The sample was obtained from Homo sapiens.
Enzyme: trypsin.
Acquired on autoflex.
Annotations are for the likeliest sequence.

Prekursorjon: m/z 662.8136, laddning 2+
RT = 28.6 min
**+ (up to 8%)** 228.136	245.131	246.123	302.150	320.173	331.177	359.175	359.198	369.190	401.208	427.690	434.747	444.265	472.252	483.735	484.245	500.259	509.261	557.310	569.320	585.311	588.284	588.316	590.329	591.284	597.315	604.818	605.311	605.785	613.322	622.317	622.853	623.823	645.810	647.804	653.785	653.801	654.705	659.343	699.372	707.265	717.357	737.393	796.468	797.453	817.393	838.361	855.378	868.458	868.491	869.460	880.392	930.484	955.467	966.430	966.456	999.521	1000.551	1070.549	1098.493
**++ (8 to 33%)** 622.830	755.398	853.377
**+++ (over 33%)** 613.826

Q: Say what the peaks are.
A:
- 228.136: b3
- 245.131: int IM
- 302.150: int GIM
- 331.177: a4
- 359.175: b4
- 401.208: y4-H3PO4
- 434.747: y8-H3PO4++
- 444.265: a5
- 472.252: b5
- 483.735: y8++
- 500.259: y9-H3PO4++
- 569.320: b6
- 585.311: y11-H3PO4++
- 613.826: prec-H3PO4++
- 755.398: y7-H3PO4
- 853.377: y7
- 868.491: y8-H3PO4
- 966.456: y8
- 999.521: y9-H3PO4

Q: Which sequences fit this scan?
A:
  GGIMLPEKS(ph)QGK (secure, 99%)

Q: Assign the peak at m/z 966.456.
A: m/z 966.456 is due to y8, that is, the last 8 residues (LPEKSQGK), charge 1+.

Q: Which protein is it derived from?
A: 10 kDa heat shock protein, mitochondrial (HSPE1, P61604), residues 29 to 40.

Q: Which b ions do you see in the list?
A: b3, b4, b5 and b6.

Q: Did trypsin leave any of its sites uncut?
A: 1, on the C-terminal side of K8.